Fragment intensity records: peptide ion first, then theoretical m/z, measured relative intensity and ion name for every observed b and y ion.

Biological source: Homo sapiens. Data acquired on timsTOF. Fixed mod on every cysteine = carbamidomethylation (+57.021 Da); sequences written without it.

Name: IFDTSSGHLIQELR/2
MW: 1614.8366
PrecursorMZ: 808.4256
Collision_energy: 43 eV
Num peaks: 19
261.160 67 b2
288.203 41 y2
376.187 94 b3
417.246 51 y3
477.234 75 b4
545.304 100 y4
658.388 60 y5
771.472 87 y6
845.379 63 b8
908.531 37 y7
958.463 40 b9
965.553 33 y8
1052.585 33 y9
1071.547 21 b10
1139.617 23 y10
1199.605 35 b11
1240.664 55 y11
1328.648 27 b12
1355.691 56 y12

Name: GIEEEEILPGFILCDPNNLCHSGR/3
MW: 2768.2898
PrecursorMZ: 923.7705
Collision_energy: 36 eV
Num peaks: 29
300.155 12 b3
429.198 34 b4
456.231 14 y4
527.746 18 y9(2+)
558.241 48 b5
616.262 11 y5
665.275 24 y11(2+)
687.283 63 b6
721.817 16 y12(2+)
729.346 13 y6
778.359 18 y13(2+)
800.367 55 b7
843.389 5 y7
851.893 10 y14(2+)
880.404 9 y15(2+)
913.451 39 b8
928.930 100 y16(2+)
985.472 97 y17(2+)
1010.504 24 b9
1042.014 54 y18(2+)
1054.485 15 y9
1106.536 29 y19(2+)
1169.512 10 y10
1171.057 34 y20(2+)
1235.578 14 y21(2+)
1300.099 13 y22(2+)
1327.678 6 b12
1329.542 13 y11
1440.762 5 b13

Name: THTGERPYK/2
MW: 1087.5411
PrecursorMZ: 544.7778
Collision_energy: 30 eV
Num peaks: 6
407.229 100 y3
526.226 44 b5
563.330 9 y4
682.327 57 b6
749.394 40 y6
850.442 100 y7

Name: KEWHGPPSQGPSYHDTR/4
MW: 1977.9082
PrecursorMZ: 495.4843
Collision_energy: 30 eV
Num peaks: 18
276.167 78 y2
319.656 83 b5(2+)
416.709 24 b7(2+)
460.225 63 b8(2+)
528.253 48 y4
552.765 99 b10(2+)
581.283 51 b4
622.786 87 y11(2+)
638.305 100 b5
691.316 47 y5
735.357 44 b6
778.348 50 y6
861.393 31 y15(2+)
875.401 59 y7
919.442 33 b8
932.422 34 y8
1147.513 57 y10
1244.565 45 y11